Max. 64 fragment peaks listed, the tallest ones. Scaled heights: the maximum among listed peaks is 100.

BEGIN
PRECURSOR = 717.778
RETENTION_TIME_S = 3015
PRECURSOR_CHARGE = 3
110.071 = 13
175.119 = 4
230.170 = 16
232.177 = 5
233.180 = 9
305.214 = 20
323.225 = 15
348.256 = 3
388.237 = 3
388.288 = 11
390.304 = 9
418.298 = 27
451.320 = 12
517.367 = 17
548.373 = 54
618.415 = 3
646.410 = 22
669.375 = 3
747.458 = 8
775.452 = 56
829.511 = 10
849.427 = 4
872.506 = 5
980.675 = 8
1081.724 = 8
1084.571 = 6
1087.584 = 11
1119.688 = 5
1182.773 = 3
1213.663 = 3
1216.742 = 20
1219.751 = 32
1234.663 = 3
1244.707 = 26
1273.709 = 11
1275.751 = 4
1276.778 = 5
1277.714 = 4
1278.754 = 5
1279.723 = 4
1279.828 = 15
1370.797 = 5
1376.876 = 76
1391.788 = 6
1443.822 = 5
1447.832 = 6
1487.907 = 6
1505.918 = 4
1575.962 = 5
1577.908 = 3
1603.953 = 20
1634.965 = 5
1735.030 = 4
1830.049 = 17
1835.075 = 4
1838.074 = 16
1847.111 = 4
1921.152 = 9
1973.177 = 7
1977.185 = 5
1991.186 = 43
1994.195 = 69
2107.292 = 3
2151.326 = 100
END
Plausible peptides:
  [+304.2071]-LVEEPPTTK[+304.2071]PK[+304.2071]: near certain, 99%
Mods: a TMTpro tag on the N-terminus, a TMTpro tag on K9 and a TMTpro tag on K11
Elemental formula: C80[13C]21H170N16[15N]6O27
Monoisotopic mass: 2150.3132 Da
Intensity explained: 54%
Backbone bonds with an ion: 10 of 10
Precursor neutral mass: 2150.312 Da
Marked peaks: 451.320 y1+ | 548.373 y2+ | 980.675 y3+ | 1081.724 y4+ | 1182.773 y5+ | 1279.828 y6+ | 1376.876 y7+ | 1505.918 y8+ | 1634.965 y9+ | 418.298 b1+ | 517.367 b2+ | 646.410 b3+ | 775.452 b4+ | 872.506 b5+ | 1603.953 b9+ | 1487.907 y8-H2O+ | 390.304 a1+ | 618.415 a3+ | 747.458 a4+ | 1575.962 a9+ | 2151.326 prec+ | 829.511 internal-PPTTK[+304.2071] | 305.214 cleaved tag

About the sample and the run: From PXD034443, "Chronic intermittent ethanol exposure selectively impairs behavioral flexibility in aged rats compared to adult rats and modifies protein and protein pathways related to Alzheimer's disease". The specimen is from Rattus norvegicus. Sample details: material: hippocampus; time: aged (70 weeks old at start); tmt mix: ethanol gavage and water gavage rats; fraction: 7. Proteolysis was carried out with trypsin. Acquired on Q Exactive HF.